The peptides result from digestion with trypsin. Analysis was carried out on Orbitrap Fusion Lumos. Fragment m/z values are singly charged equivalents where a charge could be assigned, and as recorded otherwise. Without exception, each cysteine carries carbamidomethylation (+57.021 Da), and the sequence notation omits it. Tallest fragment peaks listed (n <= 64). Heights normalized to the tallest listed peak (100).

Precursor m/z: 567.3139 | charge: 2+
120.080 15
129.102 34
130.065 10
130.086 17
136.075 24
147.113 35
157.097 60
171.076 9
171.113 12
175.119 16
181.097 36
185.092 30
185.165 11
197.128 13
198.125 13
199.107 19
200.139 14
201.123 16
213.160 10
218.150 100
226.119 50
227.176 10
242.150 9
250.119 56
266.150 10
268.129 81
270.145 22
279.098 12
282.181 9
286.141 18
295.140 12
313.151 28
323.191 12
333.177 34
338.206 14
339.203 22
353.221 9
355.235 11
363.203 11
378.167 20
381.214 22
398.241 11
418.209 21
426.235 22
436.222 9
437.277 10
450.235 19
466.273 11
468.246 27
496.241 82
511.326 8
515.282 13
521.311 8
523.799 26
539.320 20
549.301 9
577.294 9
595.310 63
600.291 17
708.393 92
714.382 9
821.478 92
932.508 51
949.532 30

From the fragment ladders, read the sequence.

With a charge of 2+, the precursor at m/z 567.3139 amounts to 1132.613 Da as a neutral molecule.

y-ion series, C-terminus onward, starting at 19.018 (water plus a proton):
y1 147.113: +128.095 = K
y2 218.150: +71.037 = A
y3 333.177: +115.027 = D
y4 496.241: +163.064 = Y
y5 595.310: +99.069 = V
y6 708.393: +113.083 = L/I
y7 821.478: +113.085 = L/I
y8 949.532: +128.054 = Q
Last y ion to whole peptide (MH+): 184.09 = a gap that fits P + S (order open)

b series, N-terminal end first, starting from the mass of a proton (1.007):
b2 185.092: +184.085 = a gap that fits P + S (order open)
b3 313.151: +128.059 = Q
b4 426.235: +113.084 = L/I
b5 539.320: +113.085 = L/I

So far the sequence reads {184.085}QLLVYDAK, with masses in place of the unread parts. Leu and Ile weigh the same, so both are written L.

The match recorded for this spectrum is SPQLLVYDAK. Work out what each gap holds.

Gap 184.085 -> SP (184.085)
Its calculated mass is 1132.613 Da, and the precursor gives 1132.613.

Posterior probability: 0.99
Assignments: 129.102 [y1-H2O+], 130.086 [y1-NH3+], 136.075 [imm(Y)], 147.113 [y1+], 157.097 [a2+], 185.092 [b2+], 185.165 [internal LV-CO], 198.125 [internal PQ-CO], 200.139 [y2-H2O+], 201.123 [y2-NH3+], 213.160 [internal LV], 218.150 [y2+], 226.119 [internal PQ], 227.176 [internal LL], 242.150 [internal QL], 279.098 [internal YD], 295.140 [b3-H2O+], 313.151 [b3+], 333.177 [y3+], 339.203 [internal PQL], 355.235 [internal QLL], 378.167 [internal VYD], 398.241 [a4+], 426.235 [b4+], 496.241 [y4+], 511.326 [a5+], 515.282 [y9-NH3++], 521.311 [b5-H2O+], 523.799 [y9++], 539.320 [b5+], 577.294 [y5-H2O+], 595.310 [y5+], 708.393 [y6+], 821.478 [y7+], 932.508 [y8-NH3+], 949.532 [y8+]